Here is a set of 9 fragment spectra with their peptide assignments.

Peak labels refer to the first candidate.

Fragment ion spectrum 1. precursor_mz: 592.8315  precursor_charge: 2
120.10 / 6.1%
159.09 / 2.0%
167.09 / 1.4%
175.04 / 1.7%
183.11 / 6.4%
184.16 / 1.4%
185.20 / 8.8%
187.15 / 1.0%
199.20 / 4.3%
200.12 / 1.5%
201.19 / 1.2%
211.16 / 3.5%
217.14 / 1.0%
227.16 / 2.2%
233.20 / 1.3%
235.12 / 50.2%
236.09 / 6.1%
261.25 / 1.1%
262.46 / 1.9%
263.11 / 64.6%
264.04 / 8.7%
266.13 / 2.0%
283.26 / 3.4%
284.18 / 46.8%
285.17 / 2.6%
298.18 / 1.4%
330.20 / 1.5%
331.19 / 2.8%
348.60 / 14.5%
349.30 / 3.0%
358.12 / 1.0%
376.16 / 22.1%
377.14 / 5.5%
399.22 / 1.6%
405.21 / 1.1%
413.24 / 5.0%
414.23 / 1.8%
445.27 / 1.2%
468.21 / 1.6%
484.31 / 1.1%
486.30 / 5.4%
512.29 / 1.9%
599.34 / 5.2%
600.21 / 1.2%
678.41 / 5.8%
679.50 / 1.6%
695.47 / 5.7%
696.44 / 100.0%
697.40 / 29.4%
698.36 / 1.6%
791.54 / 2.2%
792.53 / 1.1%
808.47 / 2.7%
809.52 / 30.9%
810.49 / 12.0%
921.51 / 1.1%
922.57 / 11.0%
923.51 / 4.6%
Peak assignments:
mz,ion
185.20,y1 +R[+10.0083]
284.18,y2 +V
486.30,y4 +SD
599.34,y5 +I
696.44,y6 +P
348.60,y6^2
809.52,y7 +L
922.57,y8 +I
263.11,b2 +DF
376.16,b3 +I
266.13,y2-H2O
678.41,y6-H2O
791.54,y7-H2O
235.12,a2
120.10,Imm-F
377.14,b3+i
600.21,y5+i
679.50,y6-H2O+i
697.40,y6+i
810.49,y7+i
923.51,y8+i
Sequence: DFILPISDVR[+10.0083] (0.99)
Bonds covered: 7 of 9
Organism: Homo sapiens

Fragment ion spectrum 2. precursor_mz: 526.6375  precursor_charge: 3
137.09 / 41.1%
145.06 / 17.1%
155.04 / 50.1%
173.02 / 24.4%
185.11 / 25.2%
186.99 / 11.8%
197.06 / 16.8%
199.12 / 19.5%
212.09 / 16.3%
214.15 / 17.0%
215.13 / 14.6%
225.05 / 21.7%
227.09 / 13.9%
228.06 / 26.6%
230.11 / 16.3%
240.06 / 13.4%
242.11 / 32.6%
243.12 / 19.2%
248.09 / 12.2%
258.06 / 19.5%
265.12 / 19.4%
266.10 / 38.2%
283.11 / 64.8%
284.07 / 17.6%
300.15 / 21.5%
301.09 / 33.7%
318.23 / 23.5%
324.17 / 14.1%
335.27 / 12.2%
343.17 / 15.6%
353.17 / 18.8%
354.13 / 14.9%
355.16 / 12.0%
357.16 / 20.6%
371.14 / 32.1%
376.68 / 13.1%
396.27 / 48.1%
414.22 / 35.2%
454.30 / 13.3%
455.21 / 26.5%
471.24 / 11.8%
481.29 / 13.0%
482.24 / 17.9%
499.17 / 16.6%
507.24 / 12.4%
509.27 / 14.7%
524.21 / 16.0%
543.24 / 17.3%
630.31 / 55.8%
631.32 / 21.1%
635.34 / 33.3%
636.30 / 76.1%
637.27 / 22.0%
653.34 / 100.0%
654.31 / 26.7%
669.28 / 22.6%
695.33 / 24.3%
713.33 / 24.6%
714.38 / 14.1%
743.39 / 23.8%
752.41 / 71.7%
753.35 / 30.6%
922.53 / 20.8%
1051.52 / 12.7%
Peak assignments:
mz,ion
155.04,y1 +K[+8.0142]
283.11,y2 +Q
396.27,y3 +L
653.34,y5 +QE
752.41,y6 +V
376.68,y6^2
922.53,y8 +GL
1051.52,y9 +E
173.02,b2 +AT
301.09,b3 +Q
414.22,b4 +L
713.33,b7 +LEG
357.16,b7^2
137.09,y1-H2O
265.12,y2-H2O
266.10,y2-NH3
507.24,y4-H2O
635.34,y5-H2O
636.30,y5-NH3
509.27,b5-H2O
454.30,b9-H2O^2
145.06,a2
637.27,y5-NH3+i
654.31,y5+i
714.38,b7+i
753.35,y6+i
Sequence: ATQLLEGLVQELQK[+8.0142] (0.99)
Bonds covered: 11 of 13

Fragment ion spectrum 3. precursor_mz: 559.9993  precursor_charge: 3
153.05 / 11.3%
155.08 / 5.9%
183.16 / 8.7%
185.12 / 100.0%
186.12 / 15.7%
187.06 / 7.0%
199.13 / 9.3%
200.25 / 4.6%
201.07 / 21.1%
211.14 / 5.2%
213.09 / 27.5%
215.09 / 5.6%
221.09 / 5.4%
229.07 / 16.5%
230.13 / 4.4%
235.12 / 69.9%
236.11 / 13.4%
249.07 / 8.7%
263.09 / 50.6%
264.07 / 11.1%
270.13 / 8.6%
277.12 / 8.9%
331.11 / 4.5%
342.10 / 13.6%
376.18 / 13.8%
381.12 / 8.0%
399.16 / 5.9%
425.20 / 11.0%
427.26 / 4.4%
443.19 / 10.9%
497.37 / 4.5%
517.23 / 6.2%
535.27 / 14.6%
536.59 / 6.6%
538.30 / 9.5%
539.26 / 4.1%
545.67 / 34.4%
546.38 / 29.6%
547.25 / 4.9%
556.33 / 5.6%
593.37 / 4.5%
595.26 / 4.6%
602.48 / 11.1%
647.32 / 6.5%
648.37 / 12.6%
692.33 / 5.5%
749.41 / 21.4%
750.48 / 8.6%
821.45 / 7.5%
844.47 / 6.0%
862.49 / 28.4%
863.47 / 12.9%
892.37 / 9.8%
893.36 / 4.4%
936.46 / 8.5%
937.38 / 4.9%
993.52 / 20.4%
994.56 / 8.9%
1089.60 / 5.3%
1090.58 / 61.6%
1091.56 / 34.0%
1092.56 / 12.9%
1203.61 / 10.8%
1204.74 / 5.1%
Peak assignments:
mz,ion
155.08,y1 +K[+8.0142]
270.13,y2 +D
399.16,y3 +E
535.27,y4 +K[+8.0142]
648.37,y5 +I
749.41,y6 +T
862.49,y7 +L
993.52,y8 +M
497.37,y8^2
1090.58,y9 +P
545.67,y9^2
1203.61,y10 +L
602.48,y10^2
213.09,b2 +VI
376.18,b3 +Y
381.12,y3-H2O
517.23,y4-H2O
844.47,y7-H2O
593.37,y10-H2O^2
185.12,a2
750.48,y6+i
863.47,y7+i
994.56,y8+i
1091.56,y9+i
1204.74,y10+i
Sequence: VIYVLPMLTIK[+8.0142]EDK[+8.0142] (0.99)
Bonds covered: 12 of 13
Organism: Homo sapiens

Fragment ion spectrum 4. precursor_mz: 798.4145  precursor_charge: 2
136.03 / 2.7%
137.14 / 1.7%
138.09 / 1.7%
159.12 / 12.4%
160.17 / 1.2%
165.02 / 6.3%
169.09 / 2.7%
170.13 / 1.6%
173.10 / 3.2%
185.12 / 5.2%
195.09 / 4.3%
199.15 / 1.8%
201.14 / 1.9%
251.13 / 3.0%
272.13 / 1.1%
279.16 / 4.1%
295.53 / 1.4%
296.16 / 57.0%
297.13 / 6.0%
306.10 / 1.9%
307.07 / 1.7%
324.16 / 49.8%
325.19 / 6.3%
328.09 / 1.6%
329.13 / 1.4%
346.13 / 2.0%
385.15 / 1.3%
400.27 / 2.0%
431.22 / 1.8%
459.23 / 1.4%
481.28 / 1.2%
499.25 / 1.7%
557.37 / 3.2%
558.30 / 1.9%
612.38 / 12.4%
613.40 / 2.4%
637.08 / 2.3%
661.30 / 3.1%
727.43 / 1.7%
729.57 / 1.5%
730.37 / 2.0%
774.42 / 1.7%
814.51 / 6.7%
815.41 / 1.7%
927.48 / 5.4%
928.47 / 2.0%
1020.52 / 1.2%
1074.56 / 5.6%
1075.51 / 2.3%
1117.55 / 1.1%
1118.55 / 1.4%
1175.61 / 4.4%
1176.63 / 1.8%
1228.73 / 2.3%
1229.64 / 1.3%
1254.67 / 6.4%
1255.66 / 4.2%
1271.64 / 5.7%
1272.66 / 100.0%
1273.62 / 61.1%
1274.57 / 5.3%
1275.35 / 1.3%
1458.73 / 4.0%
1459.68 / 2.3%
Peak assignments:
mz,ion
185.12,y1 +R[+10.0083]
272.13,y2 +S
400.27,y4 +GA
499.25,y5 +V
612.38,y6 +I
814.51,y8 +SD
927.48,y9 +I
1074.56,y10 +F
1175.61,y11 +T
1272.66,y12 +P
637.08,y12^2
1458.73,y13 +W
324.16,b2 +HW
1254.67,y12-H2O
296.16,a2
159.12,Imm-W
613.40,y6+i
815.41,y8+i
928.47,y9+i
1075.51,y10+i
1176.63,y11+i
1273.62,y12+i
1459.68,y13+i
Sequence: HWPTFISDIVGASR[+10.0083] (0.99)
Bonds covered: 11 of 13
Organism: Homo sapiens

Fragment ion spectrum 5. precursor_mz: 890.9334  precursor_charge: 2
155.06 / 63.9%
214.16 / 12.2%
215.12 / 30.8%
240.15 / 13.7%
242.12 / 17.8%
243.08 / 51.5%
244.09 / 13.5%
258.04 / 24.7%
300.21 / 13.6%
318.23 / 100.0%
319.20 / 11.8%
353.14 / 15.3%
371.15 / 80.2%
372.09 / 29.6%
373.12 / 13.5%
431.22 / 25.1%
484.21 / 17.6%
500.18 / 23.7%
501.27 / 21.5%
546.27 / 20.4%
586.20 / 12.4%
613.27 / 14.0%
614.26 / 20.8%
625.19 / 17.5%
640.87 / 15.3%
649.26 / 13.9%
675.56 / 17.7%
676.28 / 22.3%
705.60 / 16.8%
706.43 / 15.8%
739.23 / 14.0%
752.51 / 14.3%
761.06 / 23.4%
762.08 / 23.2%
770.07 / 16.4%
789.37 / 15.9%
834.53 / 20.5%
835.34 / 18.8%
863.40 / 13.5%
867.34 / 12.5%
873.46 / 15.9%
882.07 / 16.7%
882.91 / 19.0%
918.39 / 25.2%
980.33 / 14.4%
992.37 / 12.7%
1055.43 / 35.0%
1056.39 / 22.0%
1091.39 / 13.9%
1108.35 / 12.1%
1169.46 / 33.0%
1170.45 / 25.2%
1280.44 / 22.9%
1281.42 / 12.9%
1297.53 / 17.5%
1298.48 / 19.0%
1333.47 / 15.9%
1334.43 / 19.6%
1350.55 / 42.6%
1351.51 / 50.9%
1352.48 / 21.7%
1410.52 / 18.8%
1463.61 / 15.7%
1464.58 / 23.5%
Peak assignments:
mz,ion
155.06,y1 +K[+8.0142]
318.23,y2 +Y
431.22,y3 +I
546.27,y4 +D
789.37,y6 +NE
918.39,y7 +E
1055.43,y8 +H
1169.46,y9 +N
1297.53,y10 +Q
649.26,y10^2
1410.52,y11 +L
770.07,y12^2 +Q
834.53,y13^2 +E
243.08,b2 +IE
371.15,b3 +Q
484.21,b4 +L
863.40,b7 +QNH
992.37,b8 +E
1350.55,b11 +NED
1463.61,b12 +I
300.21,y2-H2O
353.14,b3-H2O
1333.47,b11-NH3
215.12,a2
882.07,p-H2O^2
1056.39,y8+i
1170.45,y9+i
Sequence: IEQLQNHENEDIYK[+8.0142] (0.99)
Bonds covered: 12 of 13
Organism: Homo sapiens

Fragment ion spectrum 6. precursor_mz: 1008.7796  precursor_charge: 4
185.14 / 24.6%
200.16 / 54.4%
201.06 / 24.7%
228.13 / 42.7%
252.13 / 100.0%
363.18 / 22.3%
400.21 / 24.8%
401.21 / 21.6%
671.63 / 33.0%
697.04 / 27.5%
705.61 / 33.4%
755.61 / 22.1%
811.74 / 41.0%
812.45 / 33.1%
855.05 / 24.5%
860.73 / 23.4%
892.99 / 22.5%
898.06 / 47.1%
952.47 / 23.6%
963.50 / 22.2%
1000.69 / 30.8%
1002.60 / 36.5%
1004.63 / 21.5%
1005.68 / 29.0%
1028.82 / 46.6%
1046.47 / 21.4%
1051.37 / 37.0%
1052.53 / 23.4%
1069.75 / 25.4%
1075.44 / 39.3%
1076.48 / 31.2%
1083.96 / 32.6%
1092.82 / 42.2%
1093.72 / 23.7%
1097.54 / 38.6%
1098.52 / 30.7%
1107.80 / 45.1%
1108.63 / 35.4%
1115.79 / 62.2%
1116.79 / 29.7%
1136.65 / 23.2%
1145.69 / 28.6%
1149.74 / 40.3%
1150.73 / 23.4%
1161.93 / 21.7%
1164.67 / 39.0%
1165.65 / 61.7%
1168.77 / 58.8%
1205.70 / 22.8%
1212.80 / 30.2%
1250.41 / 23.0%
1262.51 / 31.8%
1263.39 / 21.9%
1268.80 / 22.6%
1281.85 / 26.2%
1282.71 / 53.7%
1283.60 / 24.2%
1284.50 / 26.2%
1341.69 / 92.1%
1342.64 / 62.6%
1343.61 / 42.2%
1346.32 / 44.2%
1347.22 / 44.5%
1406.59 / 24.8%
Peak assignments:
mz,ion
252.13,y2 +PK[+8.0142]
1097.54,y10
1341.69,y12 +PF
1092.82,y19^2
1205.70,y21^2 +LL
1262.51,y22^2 +L
228.13,b2 +NL
400.21,b4 +GD
1051.37,b10
755.61,b14^2
1115.79,b20^2
855.05,b23^3 +VPH
1346.32,b24^2 +Q
898.06,b24^3
1107.80,b30^3
200.16,a2
705.61,b19^3 or b13^2
1052.53,b10+i
1098.52,y10+i
1342.64,y12+i
Sequence: NLGDVGEK[+8.0142]ETETEVLLLEHDVPHQPFSQAVLSFLPK[+8.0142] (0.99)
Bonds covered: 12 of 35
Organism: Homo sapiens

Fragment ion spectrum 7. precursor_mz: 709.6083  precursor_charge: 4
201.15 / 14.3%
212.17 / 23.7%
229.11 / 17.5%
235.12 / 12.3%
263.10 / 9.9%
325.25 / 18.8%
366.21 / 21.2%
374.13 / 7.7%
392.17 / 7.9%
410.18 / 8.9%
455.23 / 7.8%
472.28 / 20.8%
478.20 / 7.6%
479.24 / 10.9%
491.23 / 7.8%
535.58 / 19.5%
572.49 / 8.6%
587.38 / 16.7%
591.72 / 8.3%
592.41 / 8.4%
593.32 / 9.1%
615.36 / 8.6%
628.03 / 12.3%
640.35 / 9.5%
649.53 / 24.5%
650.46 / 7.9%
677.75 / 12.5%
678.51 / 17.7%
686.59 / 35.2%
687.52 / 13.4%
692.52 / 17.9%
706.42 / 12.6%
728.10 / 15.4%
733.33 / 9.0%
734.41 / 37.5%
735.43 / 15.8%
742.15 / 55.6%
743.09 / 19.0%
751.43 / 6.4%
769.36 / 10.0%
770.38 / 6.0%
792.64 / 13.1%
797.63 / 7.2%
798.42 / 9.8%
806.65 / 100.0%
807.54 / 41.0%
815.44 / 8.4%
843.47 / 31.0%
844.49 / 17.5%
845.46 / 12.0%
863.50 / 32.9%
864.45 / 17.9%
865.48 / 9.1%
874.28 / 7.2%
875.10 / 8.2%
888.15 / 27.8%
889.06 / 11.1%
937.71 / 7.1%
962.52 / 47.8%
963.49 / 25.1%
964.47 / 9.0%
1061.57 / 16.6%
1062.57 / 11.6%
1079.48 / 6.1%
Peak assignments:
mz,ion
212.17,y2 +GK[+8.0142]
325.25,y3 +L
472.28,y4 +F
587.38,y5 +D
734.41,y6 +F
863.50,y7 +E
962.52,y8 +V
1061.57,y9 +V
229.11,b2 +VE
366.21,b3 +H
479.24,b4 +I
593.32,b5 +N
706.42,b6 +L
843.47,b7 +H
535.58,b9^2 +PE
649.53,b11^2 +LD
742.15,b13^2 +GQ
806.65,b14^2 +E
888.15,b15^2 +Y
937.71,b16^2 +V
455.23,y4-NH3
797.63,b14-H2O^2
201.15,a2
815.44,a7
735.43,y6+i
844.49,b7+i
864.45,y7+i
963.49,y8+i
1062.57,y9+i
Sequence: VEHINLHPELDGQEYVVEFDFLGK[+8.0142] (0.99)
Bonds covered: 18 of 23
Organism: Homo sapiens

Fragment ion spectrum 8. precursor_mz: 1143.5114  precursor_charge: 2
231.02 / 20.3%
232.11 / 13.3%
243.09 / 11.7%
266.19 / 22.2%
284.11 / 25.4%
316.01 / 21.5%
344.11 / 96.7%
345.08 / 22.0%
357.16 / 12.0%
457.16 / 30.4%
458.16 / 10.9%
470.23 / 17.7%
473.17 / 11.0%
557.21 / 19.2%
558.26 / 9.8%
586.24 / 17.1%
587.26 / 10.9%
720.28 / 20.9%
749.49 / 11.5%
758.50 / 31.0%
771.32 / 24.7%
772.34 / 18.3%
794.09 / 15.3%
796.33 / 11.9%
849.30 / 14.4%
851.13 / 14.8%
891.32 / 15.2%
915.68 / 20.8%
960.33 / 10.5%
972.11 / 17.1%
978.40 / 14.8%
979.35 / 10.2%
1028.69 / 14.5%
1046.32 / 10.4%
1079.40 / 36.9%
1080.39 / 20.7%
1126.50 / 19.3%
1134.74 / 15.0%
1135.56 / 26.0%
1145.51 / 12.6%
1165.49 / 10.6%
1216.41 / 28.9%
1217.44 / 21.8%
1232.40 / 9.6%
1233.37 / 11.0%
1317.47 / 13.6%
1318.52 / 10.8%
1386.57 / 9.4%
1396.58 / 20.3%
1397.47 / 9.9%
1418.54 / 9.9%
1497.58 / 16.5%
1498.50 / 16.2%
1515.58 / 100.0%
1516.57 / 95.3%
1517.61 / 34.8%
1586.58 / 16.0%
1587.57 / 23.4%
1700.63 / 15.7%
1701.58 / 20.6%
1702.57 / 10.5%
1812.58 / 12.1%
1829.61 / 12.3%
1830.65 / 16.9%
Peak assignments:
mz,ion
284.11,y2 +EK[+8.0142]
470.23,y4 +GE
557.21,y5 +S
720.28,y6 +Y
849.30,y7 +E
978.40,y8 +E
1079.40,y9 +T
1216.41,y10 +H
1317.47,y11 +T
1418.54,y12 +T
1515.58,y13 +P
758.50,y13^2
1586.58,y14 +A
794.09,y14^2
1700.63,y15 +N
1829.61,y16 +E
972.11,y17^2 +I
1028.69,y18^2 +I
231.02,b2 +DD
344.11,b3 +I
457.16,b4 +I
586.24,b5 +E
771.32,b7 +NA
266.19,y2-H2O
960.33,y8-H2O
1497.58,y13-H2O
316.01,a3
1134.74,p-H2O^2
458.16,b4+i
979.35,y8+i
1080.39,y9+i
1217.44,y10+i
1318.52,y11+i
1498.50,y13-H2O+i
1516.57,y13+i
1830.65,y16+i
Sequence: DDIIENAPTTHTEEYSGEEK[+8.0142] (0.99)
Bonds covered: 16 of 19
Organism: Homo sapiens

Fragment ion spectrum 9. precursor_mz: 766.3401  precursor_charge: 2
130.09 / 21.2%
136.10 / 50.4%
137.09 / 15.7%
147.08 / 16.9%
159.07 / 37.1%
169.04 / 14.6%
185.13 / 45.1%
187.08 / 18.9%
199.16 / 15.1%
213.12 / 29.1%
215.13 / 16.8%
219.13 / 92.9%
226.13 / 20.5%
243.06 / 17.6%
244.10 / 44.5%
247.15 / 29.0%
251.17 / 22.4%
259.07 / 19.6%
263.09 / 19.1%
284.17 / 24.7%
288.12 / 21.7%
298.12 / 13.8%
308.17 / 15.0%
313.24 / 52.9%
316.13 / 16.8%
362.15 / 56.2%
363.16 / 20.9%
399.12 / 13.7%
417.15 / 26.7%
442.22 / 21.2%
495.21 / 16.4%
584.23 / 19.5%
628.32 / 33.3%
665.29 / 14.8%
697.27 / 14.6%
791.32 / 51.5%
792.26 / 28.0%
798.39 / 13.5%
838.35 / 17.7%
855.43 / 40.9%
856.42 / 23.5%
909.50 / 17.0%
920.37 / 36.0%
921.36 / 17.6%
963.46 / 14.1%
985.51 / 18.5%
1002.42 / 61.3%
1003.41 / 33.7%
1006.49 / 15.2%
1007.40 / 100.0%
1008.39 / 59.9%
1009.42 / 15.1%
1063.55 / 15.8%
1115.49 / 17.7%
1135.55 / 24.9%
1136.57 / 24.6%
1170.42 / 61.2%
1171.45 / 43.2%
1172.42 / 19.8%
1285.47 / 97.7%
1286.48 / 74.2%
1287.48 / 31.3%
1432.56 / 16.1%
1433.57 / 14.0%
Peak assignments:
mz,ion
185.13,y1 +R[+10.0083]
313.24,y3 +GA
442.22,y4 +E
628.32,y5 +W
791.32,y6 +Y
920.37,y7 +E
1007.40,y8 +S
1170.42,y9 +Y
1285.47,y10 +D
1432.56,y11 +F
247.15,b2 +VF
362.15,b3 +D
495.21,y8-H2O^2
219.13,a2
584.23,a5
136.10,Imm-Y
159.07,Imm-W
792.26,y6+i
921.36,y7+i
1008.39,y8+i
1171.45,y9+i
1286.48,y10+i
1433.57,y11+i
Sequence: VFDYSEYWEGAR[+10.0083] (0.99)
Bonds covered: 10 of 11
Organism: Homo sapiens

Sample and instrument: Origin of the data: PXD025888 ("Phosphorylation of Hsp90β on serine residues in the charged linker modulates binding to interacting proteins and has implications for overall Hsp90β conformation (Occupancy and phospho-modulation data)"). The sample under study is from Homo sapiens. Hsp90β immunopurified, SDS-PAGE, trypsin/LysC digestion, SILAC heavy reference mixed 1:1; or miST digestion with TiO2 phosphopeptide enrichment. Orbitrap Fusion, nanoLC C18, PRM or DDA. Note that the instrument was Orbitrap Fusion. MS2 resolution: low (0.5 m/z tolerance).